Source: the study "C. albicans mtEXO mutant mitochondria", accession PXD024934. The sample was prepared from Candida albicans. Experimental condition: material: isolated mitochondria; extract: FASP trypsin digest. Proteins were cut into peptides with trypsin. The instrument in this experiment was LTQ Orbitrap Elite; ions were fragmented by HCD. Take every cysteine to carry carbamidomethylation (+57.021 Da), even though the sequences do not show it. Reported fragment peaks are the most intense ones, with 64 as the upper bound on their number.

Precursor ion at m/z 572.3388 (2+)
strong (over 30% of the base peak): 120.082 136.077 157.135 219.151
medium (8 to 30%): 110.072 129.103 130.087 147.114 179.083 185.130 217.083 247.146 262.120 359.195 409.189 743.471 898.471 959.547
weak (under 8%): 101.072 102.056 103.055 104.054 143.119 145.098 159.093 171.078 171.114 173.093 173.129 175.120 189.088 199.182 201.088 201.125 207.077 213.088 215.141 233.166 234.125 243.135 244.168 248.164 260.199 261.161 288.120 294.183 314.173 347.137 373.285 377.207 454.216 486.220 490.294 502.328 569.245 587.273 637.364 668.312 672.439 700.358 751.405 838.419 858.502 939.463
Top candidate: AITDAVAELIK - 0.99
Modifications: none
Molecular formula: C51H90N12O17
Calculated mass: 1142.6547 Da
Intensity explained: 32%
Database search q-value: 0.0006
Source protein: Sla2p (SLA2, A0A1D8PRF5)
Protein positions: 872-882
Peak identities:
147.114,y1 +K
260.199,y2 +I
373.285,y3 +L
502.328,y4 +E
672.439,y6 +VA
743.471,y7 +A
858.502,y8 +D
959.547,y9 +T
185.130,b2 +AI
129.103,y1-H2O
130.087,y1-NH3
157.135,a2
288.120,int TDA
314.173,int AEL
102.056,imm. E
Probably co-isolated: FVFNFIETK, charge 2, m/z 572.81; its peaks: b2 247.146, y2 248.164, y3 377.207, y4 490.294, y5 637.364, y6 751.405, y7 898.471